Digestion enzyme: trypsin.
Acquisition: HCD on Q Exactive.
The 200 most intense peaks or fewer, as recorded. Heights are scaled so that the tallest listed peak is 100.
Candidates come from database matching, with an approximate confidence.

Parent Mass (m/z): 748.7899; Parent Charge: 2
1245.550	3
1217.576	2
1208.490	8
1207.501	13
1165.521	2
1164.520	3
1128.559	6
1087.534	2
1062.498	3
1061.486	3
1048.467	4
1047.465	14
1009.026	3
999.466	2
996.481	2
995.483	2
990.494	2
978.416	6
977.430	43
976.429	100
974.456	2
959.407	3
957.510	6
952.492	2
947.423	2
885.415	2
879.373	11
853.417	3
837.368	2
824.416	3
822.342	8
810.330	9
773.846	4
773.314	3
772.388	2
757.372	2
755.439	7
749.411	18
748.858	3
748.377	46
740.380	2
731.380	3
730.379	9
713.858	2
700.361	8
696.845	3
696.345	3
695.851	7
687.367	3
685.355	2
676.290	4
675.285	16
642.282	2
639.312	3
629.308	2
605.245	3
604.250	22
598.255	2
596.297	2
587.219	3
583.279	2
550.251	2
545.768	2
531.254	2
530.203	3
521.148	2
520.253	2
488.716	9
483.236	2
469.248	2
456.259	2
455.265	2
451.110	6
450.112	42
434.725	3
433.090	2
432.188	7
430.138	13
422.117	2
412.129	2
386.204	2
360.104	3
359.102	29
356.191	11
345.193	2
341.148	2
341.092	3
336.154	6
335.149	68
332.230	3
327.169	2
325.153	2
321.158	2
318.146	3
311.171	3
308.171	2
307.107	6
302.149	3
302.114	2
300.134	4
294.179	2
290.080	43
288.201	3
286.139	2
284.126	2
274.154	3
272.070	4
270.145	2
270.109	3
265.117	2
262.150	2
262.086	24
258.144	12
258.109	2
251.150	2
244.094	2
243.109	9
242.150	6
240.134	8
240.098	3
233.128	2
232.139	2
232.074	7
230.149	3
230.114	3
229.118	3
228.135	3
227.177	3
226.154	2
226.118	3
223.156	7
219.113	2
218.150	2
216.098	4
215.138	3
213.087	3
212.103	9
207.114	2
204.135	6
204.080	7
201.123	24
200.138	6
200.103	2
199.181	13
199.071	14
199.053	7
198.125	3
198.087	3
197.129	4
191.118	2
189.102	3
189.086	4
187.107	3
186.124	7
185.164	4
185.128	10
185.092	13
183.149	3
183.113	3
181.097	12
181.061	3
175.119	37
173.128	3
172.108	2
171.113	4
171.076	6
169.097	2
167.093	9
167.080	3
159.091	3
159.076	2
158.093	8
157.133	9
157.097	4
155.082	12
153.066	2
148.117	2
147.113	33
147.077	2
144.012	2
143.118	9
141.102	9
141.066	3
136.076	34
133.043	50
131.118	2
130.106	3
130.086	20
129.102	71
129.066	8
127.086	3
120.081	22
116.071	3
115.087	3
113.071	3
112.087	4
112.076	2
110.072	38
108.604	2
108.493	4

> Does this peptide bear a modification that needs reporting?
Yes. To report: carbamidomethylation on C1, carbamidomethylation on C3 and carbamidomethylation on C12.

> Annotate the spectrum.
175.119 [y1 +R], 335.149 [y2 +C[+57.0215]], 604.250 [y5 +GPD], 675.285 [y6 +A], 822.342 [y7 +F], 879.373 [y8 +G], 976.429 [y9 +P], 488.716 [y9^2+], 1047.465 [y10 +A], 1207.501 [y11 +C[+57.0215]], 290.080 [b2 +C[+57.0215]E], 450.112 [b3 +C[+57.0215]], 521.148 [b4 +A], 158.093 [y1-17], 530.203 [y4-17], 587.219 [y5-17], 959.407 [y9-17], 272.070 [b2-18], 133.043 [a1], 262.086 [a2], 422.117 [a3], 127.086 [int(PG-28)], 129.066 [int(AG)], 141.102 [int(AP-28)], 155.082 [int(PG)], 169.097 [int(AP)], 185.092 [int(PD-28)], 191.118 [int(FA-28)], 204.080 [int(C[+57.0215]A-28)], 213.087 [int(PD)], 219.113 [int(FA)], 226.118 [int(APG)], 232.074 [int(C[+57.0215]A)], 270.109 [int(GPD)], 302.149 [int(PGF)], 341.148 [int(AGPD)], 430.138 [int(GPDC[+57.0215])], 112.087 [R-17 immonium], 120.081 [F immonium], 336.154 [y2 13C], 676.290 [y6 13C], 977.430 [y9 13C], 1048.467 [y10 13C]

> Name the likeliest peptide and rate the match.
  C[+57.0215]EC[+57.0215]APGFAGPDC[+57.0215]R (confidence 0.99)

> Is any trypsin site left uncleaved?
No missed cleavages.